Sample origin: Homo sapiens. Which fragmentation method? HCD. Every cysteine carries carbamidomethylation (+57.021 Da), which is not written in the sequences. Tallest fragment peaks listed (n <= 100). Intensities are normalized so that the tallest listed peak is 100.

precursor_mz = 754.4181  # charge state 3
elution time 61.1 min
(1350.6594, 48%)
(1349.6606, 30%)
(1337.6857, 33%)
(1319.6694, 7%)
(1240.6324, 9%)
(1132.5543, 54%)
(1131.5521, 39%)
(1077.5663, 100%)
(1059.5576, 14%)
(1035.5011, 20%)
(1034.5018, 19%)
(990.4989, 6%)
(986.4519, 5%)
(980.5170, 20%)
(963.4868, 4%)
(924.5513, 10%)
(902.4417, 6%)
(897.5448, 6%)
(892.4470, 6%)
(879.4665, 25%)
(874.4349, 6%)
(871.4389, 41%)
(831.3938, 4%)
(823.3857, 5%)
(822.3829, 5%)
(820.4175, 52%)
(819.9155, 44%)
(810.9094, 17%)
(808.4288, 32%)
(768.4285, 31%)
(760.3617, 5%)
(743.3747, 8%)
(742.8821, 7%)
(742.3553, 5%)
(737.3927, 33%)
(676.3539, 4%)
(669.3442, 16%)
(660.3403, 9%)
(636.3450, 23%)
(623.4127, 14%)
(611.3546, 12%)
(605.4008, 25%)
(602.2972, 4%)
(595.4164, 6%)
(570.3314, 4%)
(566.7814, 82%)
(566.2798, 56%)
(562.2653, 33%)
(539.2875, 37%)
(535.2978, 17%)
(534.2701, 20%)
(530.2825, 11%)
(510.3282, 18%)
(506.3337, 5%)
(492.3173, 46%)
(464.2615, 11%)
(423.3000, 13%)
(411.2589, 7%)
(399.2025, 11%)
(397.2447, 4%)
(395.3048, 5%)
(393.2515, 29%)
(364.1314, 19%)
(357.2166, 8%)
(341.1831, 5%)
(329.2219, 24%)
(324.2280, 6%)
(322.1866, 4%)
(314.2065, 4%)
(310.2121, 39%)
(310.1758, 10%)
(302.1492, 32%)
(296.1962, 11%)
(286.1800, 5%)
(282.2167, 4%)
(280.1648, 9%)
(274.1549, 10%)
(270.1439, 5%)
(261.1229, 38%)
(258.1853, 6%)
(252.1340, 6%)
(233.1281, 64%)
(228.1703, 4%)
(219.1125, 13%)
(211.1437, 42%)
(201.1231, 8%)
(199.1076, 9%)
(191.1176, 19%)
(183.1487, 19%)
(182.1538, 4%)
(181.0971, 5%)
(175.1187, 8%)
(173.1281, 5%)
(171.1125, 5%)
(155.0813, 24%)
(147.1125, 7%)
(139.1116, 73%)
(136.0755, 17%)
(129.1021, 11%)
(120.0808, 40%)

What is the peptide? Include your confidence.
1) ISLPLVPGFPYPTAATTAAAFR, probability 98%

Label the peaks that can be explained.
{"120.0808": "immonium F", "136.0755": "immonium Y", "173.1281": "a2", "175.1187": "y1", "201.1231": "b2", "252.1340": "PTA-H2O internal", "270.1439": "PTA internal", "296.1962": "b3-H2O", "302.1492": "PGF internal", "310.2121": "PLV internal", "314.2065": "b3", "322.1866": "y2", "324.2280": "LPL internal", "341.1831": "PTAA internal", "393.2515": "b4-H2O", "399.2025": "PGFP internal", "411.2589": "b4", "464.2615": "y4", "506.3337": "b5-H2O", "530.2825": "y11-H2O 2+", "535.2978": "y5", "539.2875": "y11 2+", "562.2653": "PGFPY internal", "595.4164": "a6", "605.4008": "b6-H2O", "611.3546": "PLVPGF internal", "623.4127": "b6", "636.3450": "y6", "660.3403": "y13-H2O 2+", "669.3442": "y13 2+", "737.3927": "y7", "742.8821": "y14 2+", "808.4288": "y8", "810.9094": "y16-H2O 2+", "819.9155": "y16 2+", "820.4175": "y16 2+ iso1", "879.4665": "y9", "924.5513": "b9", "963.4868": "y10-NH3", "980.5170": "y10", "1059.5576": "y11-H2O", "1077.5663": "y11", "1240.6324": "y12", "1319.6694": "y13-H2O", "1337.6857": "y13"}

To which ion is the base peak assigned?
The peak at m/z 1077.5663 is the ion y11, which here means the last 11 residues (PTAATTAAAFR), charge 1+.

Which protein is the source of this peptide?
RNA binding protein fox-1 homolog 2 (RBFOX2, O43251), residues 260 to 281.

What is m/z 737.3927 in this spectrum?
The peak at m/z 737.3927 is assigned to y7, which represents the last 7 residues (TTAAAFR), charge 1+.

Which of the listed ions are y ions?
y1, y2, y4, y5, y6, y7, y8, y9, y10, y11, y12, y13, y14 and y16.